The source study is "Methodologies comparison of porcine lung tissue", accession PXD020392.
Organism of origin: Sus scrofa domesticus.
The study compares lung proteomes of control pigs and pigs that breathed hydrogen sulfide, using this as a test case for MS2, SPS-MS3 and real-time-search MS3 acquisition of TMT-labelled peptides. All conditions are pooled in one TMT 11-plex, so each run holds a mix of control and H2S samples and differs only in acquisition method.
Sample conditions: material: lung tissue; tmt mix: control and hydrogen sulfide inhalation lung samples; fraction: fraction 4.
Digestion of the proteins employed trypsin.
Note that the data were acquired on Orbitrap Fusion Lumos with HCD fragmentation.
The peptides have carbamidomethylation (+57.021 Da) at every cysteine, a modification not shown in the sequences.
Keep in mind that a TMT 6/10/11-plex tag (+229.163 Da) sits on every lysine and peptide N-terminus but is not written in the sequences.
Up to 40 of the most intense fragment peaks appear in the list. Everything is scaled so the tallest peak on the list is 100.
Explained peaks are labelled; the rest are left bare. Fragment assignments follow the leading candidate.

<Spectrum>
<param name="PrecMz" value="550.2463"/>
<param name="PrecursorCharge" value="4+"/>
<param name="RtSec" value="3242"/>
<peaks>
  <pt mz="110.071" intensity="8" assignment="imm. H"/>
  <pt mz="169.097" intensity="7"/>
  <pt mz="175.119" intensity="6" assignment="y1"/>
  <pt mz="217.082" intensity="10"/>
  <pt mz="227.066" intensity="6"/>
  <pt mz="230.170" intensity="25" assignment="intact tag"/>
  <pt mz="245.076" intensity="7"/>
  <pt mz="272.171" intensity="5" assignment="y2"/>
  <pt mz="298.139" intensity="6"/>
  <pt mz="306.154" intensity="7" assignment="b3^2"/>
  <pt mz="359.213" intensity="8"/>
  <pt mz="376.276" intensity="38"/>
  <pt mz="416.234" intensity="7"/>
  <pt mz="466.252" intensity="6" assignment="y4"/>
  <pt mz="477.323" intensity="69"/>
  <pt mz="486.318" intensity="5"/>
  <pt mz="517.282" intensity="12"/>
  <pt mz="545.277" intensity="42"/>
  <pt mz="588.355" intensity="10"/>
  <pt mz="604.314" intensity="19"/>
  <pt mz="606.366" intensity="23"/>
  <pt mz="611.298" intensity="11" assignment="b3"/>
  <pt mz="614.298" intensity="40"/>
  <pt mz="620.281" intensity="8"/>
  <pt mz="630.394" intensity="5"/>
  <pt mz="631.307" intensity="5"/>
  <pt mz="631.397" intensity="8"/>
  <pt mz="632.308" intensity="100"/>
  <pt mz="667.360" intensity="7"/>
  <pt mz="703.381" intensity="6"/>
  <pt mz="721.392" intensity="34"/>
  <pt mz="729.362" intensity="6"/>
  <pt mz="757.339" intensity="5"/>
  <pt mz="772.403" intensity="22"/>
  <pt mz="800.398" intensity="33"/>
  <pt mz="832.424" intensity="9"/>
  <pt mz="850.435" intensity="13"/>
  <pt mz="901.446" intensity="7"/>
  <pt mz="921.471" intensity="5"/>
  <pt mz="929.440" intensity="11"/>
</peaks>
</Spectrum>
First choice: HEDLQTDESSMDDGHPR (fairly high, 90%)
Mass error: +0.7 ppm; Share of listed intensity explained: 11%; Bond coverage: 4 of 16; From protein: N/A (RANBP, A0A0B8RZ80); Location: 364-380; Neutral mass: 2196.956 Da; Order not shown by the fragments: H1-D3, L4-D13, G14-H15